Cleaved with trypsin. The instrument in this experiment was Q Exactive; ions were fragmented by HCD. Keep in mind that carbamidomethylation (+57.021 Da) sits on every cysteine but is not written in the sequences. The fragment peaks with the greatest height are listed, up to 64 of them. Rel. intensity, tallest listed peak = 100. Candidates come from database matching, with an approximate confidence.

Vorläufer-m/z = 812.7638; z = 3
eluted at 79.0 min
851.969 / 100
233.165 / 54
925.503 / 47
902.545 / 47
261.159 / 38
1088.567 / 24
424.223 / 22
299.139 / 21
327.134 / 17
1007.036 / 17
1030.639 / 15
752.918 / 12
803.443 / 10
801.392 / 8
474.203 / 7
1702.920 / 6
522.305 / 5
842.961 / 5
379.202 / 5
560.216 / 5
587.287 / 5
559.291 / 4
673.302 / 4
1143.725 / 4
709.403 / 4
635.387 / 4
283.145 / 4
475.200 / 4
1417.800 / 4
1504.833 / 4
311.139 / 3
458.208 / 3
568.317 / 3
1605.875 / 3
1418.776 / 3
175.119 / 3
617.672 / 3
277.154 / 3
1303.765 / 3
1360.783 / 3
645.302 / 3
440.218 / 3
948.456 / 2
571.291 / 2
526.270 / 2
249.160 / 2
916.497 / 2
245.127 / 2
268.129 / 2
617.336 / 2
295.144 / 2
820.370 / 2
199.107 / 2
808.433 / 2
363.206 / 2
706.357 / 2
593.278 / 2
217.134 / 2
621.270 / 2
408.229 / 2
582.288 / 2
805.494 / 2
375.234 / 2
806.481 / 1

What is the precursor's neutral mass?
It is 2435.270 Da, since (m/z − 1.00728) × 3 gives that value.

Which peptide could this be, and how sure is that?
FIYYFPTSGGCIKPGIIFISR, confident

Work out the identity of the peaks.
y1 +R 175.119, y3 +IS 375.234, y4 +F 522.305, y5 +I 635.387, y7 +GI 805.494, y8 +P 902.545, y9 +K 1030.639, y10 +I 1143.725, y11 +C 1303.765, y12 +G 1360.783, y13 +G 1417.800, y13^2 709.403, y14 +S 1504.833, y14^2 752.918, y15 +T 1605.875, y15^2 803.443, y16 +P 1702.920, y16^2 851.969, y17^2 +F 925.503, y18^2 +Y 1007.036, y19^2 +Y 1088.567, b2 +FI 261.159, b3 +Y 424.223, b4 +Y 587.287, y2-NH3 245.127, y16-H2O^2 842.961, y17-H2O^2 916.497, a2 233.165, a4 559.291, internal PT 199.107, internal IY-CO 249.160, internal IY 277.154, internal YF-CO 283.145, internal YY-CO 299.139, internal YF 311.139, internal YY 327.134, internal IYY 440.218, internal YYF 474.203, internal PTSGGC 560.216

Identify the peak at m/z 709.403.
Peak at m/z 709.403, assigned y13^2: the last 13 residues (GGCIKPGIIFISR), charge 2+.

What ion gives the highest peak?
The annotation at m/z 851.969 is y16^2, which stands for the last 16 residues (PTSGGCIKPGIIFISR), charge 2+.